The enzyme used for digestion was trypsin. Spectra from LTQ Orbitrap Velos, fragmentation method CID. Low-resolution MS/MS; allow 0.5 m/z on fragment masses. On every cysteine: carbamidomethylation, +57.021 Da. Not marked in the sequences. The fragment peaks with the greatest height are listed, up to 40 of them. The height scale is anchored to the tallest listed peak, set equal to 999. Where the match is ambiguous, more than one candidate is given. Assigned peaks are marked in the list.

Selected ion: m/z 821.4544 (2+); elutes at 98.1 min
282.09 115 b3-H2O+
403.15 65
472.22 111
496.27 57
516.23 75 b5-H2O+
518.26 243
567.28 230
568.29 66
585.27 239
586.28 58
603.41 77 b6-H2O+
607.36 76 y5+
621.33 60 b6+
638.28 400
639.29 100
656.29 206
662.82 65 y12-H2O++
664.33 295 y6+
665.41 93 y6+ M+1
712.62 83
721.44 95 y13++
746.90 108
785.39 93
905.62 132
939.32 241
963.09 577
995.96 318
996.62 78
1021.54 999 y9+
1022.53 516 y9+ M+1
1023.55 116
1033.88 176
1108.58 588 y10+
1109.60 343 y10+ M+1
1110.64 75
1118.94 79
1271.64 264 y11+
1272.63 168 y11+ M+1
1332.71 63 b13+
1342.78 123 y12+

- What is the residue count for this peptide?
  It contains 15 residues.

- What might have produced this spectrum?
  #1 LSVAYSPLFGPTVYK: secure

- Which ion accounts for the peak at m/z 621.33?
  That peak, m/z 621.33, is b6+: the first 6 residues (LSVAYS), charge 1+.

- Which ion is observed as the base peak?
  m/z 1021.54 is identified as y9+, representing the last 9 residues (PLFGPTVYK), charge 1+.

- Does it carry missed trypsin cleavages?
  Count: 0.

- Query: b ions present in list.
  b6 and b13.